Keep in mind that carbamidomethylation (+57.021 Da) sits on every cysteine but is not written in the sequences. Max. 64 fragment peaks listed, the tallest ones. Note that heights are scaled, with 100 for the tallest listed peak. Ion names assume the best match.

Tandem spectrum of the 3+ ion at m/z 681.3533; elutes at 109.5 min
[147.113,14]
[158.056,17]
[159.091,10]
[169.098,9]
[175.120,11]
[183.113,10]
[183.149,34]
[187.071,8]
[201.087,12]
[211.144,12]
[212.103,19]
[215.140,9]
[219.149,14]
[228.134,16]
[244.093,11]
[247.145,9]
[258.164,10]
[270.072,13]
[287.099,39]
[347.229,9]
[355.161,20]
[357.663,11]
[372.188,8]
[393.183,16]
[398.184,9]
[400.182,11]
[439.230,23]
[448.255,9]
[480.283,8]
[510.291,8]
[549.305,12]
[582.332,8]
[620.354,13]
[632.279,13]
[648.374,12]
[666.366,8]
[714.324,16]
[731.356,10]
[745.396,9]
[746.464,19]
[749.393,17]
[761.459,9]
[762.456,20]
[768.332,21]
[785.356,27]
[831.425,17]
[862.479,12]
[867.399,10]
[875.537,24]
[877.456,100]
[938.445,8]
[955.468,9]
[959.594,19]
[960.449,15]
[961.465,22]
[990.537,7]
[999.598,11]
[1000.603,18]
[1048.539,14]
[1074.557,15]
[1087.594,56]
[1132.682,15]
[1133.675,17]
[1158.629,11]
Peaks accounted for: y1 = 147.113 | imm. W = 159.091 | a2 = 258.164 | int(PNW) = 398.184 | int(VGNE) = 400.182 | y7^2 = 439.230 | y4 = 480.283 | int(PNWYA) = 632.279 | y5 = 666.366 | b6 = 714.324 | int(PNWYAV) = 731.356 | b7-NH3 = 768.332 | b7 = 785.356 | b8-NH3 = 867.399 | y7 = 877.456 | b9-NH3 = 938.445 | b9 = 955.468 | y8 = 990.537 | y9 = 1087.594 | y10 = 1158.629
Putative peptide: WVGNEQAVAPLPNWYAVK
Estimated confidence: secure, 99%
Mods: none
Precursor mass error: -2.0 ppm
Bonds covered: 9 of 17
Species: Nematostella vectensis

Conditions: Organism: Nematostella vectensis. Protein cleavage by trypsin. Peptides were fragmented with HCD and the spectra were recorded on Q Exactive.